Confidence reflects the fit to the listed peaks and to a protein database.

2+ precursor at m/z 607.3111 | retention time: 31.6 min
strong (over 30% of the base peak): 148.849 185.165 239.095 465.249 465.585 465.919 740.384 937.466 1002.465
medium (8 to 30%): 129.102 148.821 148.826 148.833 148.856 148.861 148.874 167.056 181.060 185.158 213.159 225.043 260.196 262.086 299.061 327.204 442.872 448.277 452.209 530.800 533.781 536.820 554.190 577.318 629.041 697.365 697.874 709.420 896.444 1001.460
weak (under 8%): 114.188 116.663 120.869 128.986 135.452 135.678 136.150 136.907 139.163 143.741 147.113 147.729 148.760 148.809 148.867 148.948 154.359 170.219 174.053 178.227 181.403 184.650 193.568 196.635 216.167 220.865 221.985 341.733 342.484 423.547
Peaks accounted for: y1 147.113, y2 260.196, y4 448.277, y5 577.318, y6 740.384, y8 1001.460, b2 213.159, b3 327.204, y1-H2O 129.102, y8-CH4SO 937.466, a2 185.165, NM[Oxidation]YE internal 554.190, y8 iso1 1002.465
Best match: VINM[Oxidation]YESTLK
Reliability: 99%
Lower-ranked matches: nothing close
Monoisotopic mass: 1212.6060 Da
Intensity explained: 32%
Cleavages seen: 7 of 9
Precursor neutral mass: 1212.608 Da

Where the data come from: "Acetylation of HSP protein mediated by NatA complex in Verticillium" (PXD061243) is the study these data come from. The specimen is from Verticillium dahliae. Sample conditions: strain: Vd592; material: mycelium. Peptides were generated by digestion with trypsin. Acquired on Q Exactive with HCD.